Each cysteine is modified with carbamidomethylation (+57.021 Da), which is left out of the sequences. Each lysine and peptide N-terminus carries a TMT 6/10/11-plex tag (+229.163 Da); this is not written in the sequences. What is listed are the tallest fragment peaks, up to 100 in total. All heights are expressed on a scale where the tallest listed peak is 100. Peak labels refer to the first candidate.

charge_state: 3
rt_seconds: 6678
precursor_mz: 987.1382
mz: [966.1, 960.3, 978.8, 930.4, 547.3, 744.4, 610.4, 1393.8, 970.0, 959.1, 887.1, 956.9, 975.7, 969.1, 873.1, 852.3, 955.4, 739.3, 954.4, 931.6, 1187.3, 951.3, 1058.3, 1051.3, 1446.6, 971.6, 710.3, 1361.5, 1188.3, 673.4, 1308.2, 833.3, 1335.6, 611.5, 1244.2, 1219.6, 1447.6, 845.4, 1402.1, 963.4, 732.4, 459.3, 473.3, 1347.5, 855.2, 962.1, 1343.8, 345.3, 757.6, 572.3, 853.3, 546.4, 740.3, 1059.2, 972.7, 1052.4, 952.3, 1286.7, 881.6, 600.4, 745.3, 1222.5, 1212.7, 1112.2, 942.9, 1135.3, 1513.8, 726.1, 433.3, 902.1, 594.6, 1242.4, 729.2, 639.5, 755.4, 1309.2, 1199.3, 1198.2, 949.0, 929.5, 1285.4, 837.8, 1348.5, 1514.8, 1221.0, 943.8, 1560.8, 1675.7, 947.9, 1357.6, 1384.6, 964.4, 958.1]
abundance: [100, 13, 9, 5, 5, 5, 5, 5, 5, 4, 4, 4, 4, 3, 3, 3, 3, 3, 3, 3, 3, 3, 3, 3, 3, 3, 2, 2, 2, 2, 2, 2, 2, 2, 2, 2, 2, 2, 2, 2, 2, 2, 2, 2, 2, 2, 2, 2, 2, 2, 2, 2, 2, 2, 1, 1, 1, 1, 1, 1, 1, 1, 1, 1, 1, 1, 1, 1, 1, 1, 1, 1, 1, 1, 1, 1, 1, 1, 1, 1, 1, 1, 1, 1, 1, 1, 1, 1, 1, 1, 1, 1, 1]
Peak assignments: y5 = 610.4, y6 = 739.3, y7 = 852.3, y9 = 1051.3, y15++ = 887.1, y16++ = 951.3, b4 = 673.4, b5 = 744.4, b6 = 930.4, b10 = 1446.6, b19++ = 1244.2, b20++ = 1308.2, y8-NH3 = 963.4, y5 13C = 611.5, y6 13C = 740.3, b5 13C = 745.3, y7 13C = 853.3, b6 13C = 931.6, y8-NH3 13C = 964.4, y9 13C = 1052.4, b10 13C = 1447.6
Call: NDITAWQECVNNSM(+15.99)AQLEHQAVR [99%]
Chemical formula: C120[13C]4H196N37[15N]O42S2
Theoretical neutral mass: 2958.3915 Da
Error: +0.4 ppm
Backbone bonds with an ion: 12 of 22
Protein's organism: Homo sapiens

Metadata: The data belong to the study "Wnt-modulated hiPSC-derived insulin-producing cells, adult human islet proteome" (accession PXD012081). The sample analysed here came from Homo sapiens. Sample conditions: run type: fraction series; material: hiPSC-derived pancreatic endocrine cells and adult pancreatic islets (mixed in TMT pool); extract: basic pH reversed-phase peptide fraction. Digest: trypsin. Instrument: Orbitrap Fusion (fragmentation by CID). Fragment m/z values are accurate only to about 0.5.